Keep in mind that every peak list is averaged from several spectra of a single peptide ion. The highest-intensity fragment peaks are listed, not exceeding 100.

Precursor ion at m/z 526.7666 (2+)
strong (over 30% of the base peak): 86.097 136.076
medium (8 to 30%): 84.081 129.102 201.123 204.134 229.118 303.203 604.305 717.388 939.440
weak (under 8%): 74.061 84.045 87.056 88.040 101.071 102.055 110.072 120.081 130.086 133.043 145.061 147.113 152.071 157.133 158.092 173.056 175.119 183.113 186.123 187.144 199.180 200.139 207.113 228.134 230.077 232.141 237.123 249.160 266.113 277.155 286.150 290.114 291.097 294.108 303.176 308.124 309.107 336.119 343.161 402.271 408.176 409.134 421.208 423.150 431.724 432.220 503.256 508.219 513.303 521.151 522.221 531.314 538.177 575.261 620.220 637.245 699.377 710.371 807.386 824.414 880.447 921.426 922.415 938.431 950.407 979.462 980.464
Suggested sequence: IDNY(ox)EVVGK
Certainty: confident
Matched intensity: 70%; Protein's organism: Escherichia coli
Annotation: y1 at 147.113 | y2 at 204.134 | y3 at 303.203 | y4 at 402.271 | y5 at 531.314 | y6 at 710.371 | y7 at 824.414 | y8 at 939.440 | b2 at 229.118 | b3 at 343.161 | b4 at 522.221 | y1-H2O at 129.102 | y1-NH3 at 130.086 | y2-H2O at 186.123 | y5-H2O at 513.303 | y7-NH3 at 807.386 | y8-H2O at 921.426 | y8-NH3 at 922.415 | a2 at 201.123 | internal DN at 230.077 | internal NY(ox)-CO at 266.113 | internal Y(ox)E-H2O at 291.097 | internal NY(ox) at 294.108 | internal Y(ox)E at 309.107 | internal Y(ox)EV at 408.176 | internal DNY(ox) at 409.134 | internal NY(ox)E at 423.150 | internal DNY(ox)E at 538.177 | Imm-E-H2O at 84.045 | Imm-K-NH3 at 84.081 | Imm-L/I at 86.097 | Imm-N at 87.056 | Imm-D at 88.040 | Imm-E at 102.055 | Imm-Y at 136.076

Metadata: Sample from Escherichia coli. Spectra were acquired by HCD fragmentation.